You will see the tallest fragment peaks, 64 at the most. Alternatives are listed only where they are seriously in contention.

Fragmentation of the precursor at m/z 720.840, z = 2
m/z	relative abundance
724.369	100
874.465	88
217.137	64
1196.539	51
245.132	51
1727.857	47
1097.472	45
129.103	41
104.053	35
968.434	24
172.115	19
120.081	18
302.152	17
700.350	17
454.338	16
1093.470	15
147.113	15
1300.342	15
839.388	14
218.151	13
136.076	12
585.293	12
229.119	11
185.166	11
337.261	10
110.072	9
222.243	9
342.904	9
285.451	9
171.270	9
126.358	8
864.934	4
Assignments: 147.11 y1, 724.37 y6, 839.39 y7, 968.43 y8, 1097.47 y9, 1196.54 y10, 245.13 b2, 129.10 y1-H2O, 217.14 a2, 229.12 internal-VE, 104.05 M immonium, 120.08 F immonium
Best hit: MLVEEDPGFFEK
Confidence in the match: 99%
PTMs: none
Formula: C66H97N13O21S
Monoisotopic mass: 1439.6643 Da
Backbone bonds with an ion: 6 of 11
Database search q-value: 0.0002
Neutral mass: 1439.665 Da

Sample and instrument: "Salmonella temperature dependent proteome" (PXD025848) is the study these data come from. Sample origin: Salmonella enterica subsp. enterica serovar Typhimurium str. 14028S. The study examines how Salmonella Typhimurium adapts its proteome to growth outside the host, combining nutrient-rich (LB) or minimal (PCN) medium with growth temperatures from 8 °C to 37 °C. Whole-cell lysates of wild-type cultures at late-log phase were analysed by label-free quantification, with three biological replicates per condition. Each lower temperature was compared with 37 °C in the same medium. The sample: strain: 14028s (NCTC 12023); genotype: wild type; material: whole cell lysate; treatment: growth temperature 20 °C; medium: LB medium. For digestion, trypsin was used. The instrument in this experiment was Q Exactive.